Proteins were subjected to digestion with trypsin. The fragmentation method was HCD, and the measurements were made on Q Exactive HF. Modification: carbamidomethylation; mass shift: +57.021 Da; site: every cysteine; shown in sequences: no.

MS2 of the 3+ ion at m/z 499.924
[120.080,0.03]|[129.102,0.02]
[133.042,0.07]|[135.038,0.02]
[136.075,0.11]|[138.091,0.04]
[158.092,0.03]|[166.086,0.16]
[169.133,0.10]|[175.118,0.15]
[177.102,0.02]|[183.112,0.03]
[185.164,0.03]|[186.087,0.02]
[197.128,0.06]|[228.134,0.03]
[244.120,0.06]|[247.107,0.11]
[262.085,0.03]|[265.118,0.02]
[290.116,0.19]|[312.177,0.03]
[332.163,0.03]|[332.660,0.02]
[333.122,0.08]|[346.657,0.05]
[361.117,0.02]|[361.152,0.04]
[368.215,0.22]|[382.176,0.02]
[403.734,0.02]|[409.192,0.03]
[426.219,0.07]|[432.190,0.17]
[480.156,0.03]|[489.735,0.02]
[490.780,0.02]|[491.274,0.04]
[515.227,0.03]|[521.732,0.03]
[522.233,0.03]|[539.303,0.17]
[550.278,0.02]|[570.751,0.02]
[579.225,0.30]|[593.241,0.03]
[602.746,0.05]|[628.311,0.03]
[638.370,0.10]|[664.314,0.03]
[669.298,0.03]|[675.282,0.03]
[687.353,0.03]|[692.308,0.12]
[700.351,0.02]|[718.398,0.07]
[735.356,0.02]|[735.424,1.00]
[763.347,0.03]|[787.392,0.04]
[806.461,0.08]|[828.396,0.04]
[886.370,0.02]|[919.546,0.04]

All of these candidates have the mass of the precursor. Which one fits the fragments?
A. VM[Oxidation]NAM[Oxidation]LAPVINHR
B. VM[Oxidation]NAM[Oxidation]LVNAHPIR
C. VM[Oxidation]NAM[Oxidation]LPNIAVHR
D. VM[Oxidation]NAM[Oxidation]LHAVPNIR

A (VM[Oxidation]NAM[Oxidation]LAPVINHR). Ion matches (b and y): 16 for A, 9 for B, 10 for C and 9 for D.

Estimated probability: 99%
Identified fragments:
ion	m/z
y1-NH3+	158.092
int. PV-CO	169.133
y1+	175.118
b2-CH4SO+	183.112
int. NA	186.087
int. PV	197.128
int. IN	228.134
b2+	247.107
int. M[Oxidation]N	262.085
y2+	312.177
int. AM[Oxidation]L	332.163
int. M[Oxidation]NA	333.122
b3+	361.152
y6++	368.215
y7++	403.734
y3-NH3+	409.192
y3+	426.219
b4+	432.190
int. M[Oxidation]NAM[Oxidation]	480.156
b5-CH4SO+	515.227
y4+	539.303
b5+	579.225
b6-CH4SO+	628.311
y5+	638.370
a6+	664.314
b6-NH3+	675.282
b6+	692.308
y6-NH3+	718.398
a7+	735.356
y6+	735.424
b7+	763.347
y7+	806.461
y8+	919.546